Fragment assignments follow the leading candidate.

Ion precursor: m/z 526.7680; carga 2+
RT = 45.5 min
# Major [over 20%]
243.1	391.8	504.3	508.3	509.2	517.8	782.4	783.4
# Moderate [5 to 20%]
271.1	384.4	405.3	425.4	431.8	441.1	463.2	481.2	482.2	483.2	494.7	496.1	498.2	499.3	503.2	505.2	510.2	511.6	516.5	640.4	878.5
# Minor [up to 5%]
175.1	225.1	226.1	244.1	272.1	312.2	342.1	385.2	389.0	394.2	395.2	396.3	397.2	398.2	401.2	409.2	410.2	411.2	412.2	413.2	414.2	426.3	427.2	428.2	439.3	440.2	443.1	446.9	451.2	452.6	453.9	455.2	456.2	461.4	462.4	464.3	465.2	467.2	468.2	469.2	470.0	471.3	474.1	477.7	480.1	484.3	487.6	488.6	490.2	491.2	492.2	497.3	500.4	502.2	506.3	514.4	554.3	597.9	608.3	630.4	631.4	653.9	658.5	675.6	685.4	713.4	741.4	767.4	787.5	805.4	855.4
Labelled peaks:
- 175.1: y1 +R
- 312.2: y2 +H
- 425.4: y3 +I
- 554.3: y4 +E
- 685.4: y5 +M
- 782.4: y6 +P
- 391.8: y6^2
- 441.1: y7^2 +V
- 271.1: b4
- 741.4: b8
- 878.5: b9 +H
- 243.1: a4
- 517.8: precursor-H2O^2
- 783.4: y6+i
Best candidate: GGGVPMEIHR
Reliability: 0.99
Chemical formula: C44H73N15O13S
Theoretical neutral mass: 1051.5233 Da
Bond coverage: 7 of 9
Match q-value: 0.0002
Taxon: Myxococcus xanthus

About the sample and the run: Sampled organism(s): Myxococcus xanthus DK 1622. The protease here was trypsin. MS2 spectra: CID, acquired on LTQ Orbitrap Velos. MS2 resolution: low (0.5 m/z tolerance).